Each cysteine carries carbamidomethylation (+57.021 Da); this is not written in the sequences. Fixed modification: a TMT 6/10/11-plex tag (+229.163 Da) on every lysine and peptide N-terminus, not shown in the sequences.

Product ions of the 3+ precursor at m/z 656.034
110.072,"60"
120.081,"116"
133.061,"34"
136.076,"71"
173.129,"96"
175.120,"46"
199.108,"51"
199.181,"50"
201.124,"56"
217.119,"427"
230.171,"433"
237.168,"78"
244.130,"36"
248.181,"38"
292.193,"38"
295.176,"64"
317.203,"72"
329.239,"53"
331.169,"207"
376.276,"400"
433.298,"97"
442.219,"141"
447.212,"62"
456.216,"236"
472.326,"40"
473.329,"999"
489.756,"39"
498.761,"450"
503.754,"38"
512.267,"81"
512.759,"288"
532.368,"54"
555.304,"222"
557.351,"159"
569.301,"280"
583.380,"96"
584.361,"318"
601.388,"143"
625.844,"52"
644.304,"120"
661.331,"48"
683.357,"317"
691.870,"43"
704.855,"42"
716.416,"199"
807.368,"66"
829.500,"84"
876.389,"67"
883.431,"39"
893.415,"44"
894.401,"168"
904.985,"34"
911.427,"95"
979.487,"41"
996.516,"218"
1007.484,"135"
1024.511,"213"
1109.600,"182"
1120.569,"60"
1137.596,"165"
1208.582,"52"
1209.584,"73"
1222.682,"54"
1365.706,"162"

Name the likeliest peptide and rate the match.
{"CRN(+0.98)YSLLIDQPK": 0.99}

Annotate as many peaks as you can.
m/z 376.276: y1 +K
m/z 473.329: y2 +P
m/z 237.168: y2²⁺
m/z 601.388: y3 +Q
m/z 716.416: y4 +D
m/z 829.500: y5 +I
m/z 661.331: b3 +CRN(+0.98)
m/z 331.169: b3²⁺
m/z 911.427: b5 +YS
m/z 456.216: b5²⁺
m/z 1024.511: b6 +L
m/z 512.759: b6²⁺
m/z 1137.596: b7 +L
m/z 569.301: b7²⁺
m/z 625.844: b8²⁺ +I
m/z 1365.706: b9 +D
m/z 683.357: b9²⁺
m/z 583.380: y3-H2O
m/z 584.361: y3-NH3
m/z 644.304: b3-NH3
m/z 807.368: b4-NH3
m/z 893.415: b5-H2O
m/z 894.401: b5-NH3
m/z 447.212: b5-H2O²⁺
m/z 1007.484: b6-NH3
m/z 503.754: b6-H2O²⁺
m/z 1120.569: b7-NH3
m/z 883.431: a5
m/z 996.516: a6
m/z 1109.600: a7
m/z 173.129: internal SL-CO
m/z 201.124: internal SL
m/z 136.076: imm. Y
m/z 230.171: intact tag

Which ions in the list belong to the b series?
b3, b5, b6, b7, b8 and b9.